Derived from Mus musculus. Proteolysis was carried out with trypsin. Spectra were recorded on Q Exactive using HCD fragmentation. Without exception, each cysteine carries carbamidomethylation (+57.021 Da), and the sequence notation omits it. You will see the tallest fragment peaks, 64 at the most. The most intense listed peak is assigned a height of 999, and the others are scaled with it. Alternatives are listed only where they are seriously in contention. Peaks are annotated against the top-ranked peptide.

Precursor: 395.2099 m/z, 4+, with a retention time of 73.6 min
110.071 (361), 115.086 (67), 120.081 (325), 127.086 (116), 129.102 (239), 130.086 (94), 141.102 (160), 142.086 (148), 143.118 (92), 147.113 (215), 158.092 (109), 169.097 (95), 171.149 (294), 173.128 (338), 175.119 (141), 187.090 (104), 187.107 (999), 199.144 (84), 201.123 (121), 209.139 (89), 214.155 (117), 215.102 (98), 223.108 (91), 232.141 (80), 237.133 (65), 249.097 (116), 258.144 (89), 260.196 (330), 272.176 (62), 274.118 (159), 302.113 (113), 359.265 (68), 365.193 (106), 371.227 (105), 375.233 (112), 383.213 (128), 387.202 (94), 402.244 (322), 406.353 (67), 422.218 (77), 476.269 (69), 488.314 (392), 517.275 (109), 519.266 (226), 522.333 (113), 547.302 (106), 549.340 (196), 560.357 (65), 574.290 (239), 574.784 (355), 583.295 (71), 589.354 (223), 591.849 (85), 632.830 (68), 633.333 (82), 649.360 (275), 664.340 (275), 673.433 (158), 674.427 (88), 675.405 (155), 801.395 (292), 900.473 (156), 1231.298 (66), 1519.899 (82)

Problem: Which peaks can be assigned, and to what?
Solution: {"110.071": "imm. H", "120.081": "imm. F", "158.092": "y(1)-NH3", "171.149": "internal VV-CO", "175.119": "y(1)", "187.107": "a(2)", "199.144": "internal VV", "209.139": "internal HV-CO", "215.102": "b(2)", "232.141": "y(2)", "237.133": "internal HV", "365.193": "internal VQH", "402.244": "y(4)", "422.218": "y(11)^3", "517.275": "y(5)", "519.266": "y(9)^2", "574.290": "y(10)-H2O^2", "574.784": "y(10)-NH3^2", "583.295": "y(10)^2", "632.830": "y(11)^2", "633.333": "y(11)^2 iso1", "664.340": "y(6)", "801.395": "y(7)", "900.473": "y(8)"}

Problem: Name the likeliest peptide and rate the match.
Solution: DVVVQHVHFDGLGR (very strong, 99%)